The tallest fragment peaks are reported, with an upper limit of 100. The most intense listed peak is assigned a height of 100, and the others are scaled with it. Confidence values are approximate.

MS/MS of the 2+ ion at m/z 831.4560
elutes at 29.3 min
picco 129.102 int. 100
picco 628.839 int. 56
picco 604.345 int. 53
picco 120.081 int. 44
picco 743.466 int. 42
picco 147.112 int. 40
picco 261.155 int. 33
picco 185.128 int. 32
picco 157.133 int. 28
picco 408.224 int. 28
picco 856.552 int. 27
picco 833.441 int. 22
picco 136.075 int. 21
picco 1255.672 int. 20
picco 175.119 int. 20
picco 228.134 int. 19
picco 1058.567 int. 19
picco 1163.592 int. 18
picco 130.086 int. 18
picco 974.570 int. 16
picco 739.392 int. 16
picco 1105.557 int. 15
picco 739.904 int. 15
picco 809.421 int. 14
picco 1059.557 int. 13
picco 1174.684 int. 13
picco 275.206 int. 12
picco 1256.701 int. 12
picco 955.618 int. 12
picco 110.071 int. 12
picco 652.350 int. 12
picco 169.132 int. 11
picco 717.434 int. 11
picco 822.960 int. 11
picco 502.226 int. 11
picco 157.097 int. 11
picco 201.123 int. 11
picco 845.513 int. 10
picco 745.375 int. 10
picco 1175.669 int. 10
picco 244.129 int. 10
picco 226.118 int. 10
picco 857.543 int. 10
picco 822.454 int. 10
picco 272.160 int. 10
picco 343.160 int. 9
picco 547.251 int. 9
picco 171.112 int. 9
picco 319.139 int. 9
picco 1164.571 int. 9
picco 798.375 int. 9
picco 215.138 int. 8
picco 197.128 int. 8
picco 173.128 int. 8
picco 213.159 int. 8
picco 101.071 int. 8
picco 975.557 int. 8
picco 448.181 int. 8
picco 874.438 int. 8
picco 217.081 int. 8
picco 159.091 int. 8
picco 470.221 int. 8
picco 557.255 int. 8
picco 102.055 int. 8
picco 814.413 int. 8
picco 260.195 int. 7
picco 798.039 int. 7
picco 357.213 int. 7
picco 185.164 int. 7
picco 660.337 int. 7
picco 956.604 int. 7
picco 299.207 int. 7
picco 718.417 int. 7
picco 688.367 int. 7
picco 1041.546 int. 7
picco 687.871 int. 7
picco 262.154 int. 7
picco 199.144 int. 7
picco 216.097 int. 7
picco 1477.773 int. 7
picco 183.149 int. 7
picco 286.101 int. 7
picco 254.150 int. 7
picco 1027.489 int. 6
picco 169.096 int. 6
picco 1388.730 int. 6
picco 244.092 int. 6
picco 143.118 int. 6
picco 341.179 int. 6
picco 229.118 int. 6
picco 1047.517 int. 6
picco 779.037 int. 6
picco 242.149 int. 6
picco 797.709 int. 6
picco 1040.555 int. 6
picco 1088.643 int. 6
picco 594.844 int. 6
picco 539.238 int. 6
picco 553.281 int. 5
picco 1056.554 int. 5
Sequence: ALSSESIEKLPVFNK (confident, 99%)
Elemental formula: C75H124N18O24
Calculated monoisotopic mass: 1660.9036 Da
Intensity explained: 42%
Protein match: [Pyruvate dehydrogenase (acetyl-transferring)] kinase isozyme 4, mitochondrial (PDK4, Q16654)
Precursor neutral mass: 1660.897 Da
Order taken from the database: A1-L2, S4-E5, S6-I7, P11-V12
Peak annotations:
  102.06 immonium E
  120.08 immonium F
  129.10 y_1-H2O
  130.09 y_1-NH3
  147.11 y_1
  157.13 a_2
  185.13 b_2
  244.13 y_2-NH3
  254.15 b_3-H2O
  261.16 y_2
  272.16 b_3
  341.18 b_4-H2O
  408.22 y_3
  470.22 b_5-H2O
  557.26 b_6-H2O
  604.35 y_5
  717.43 y_6
  739.39 y_13++
  822.45 parent-H2O++
  822.96 parent-NH3++
  845.51 y_7
  974.57 y_8
  1040.56 b_10-H2O
  1041.55 b_10-NH3
  1058.57 b_10
  1174.68 y_10
  1477.77 y_13

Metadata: The sample was prepared from Homo sapiens. The peptides come from proteins digested with trypsin. The spectra were recorded with HCD fragmentation.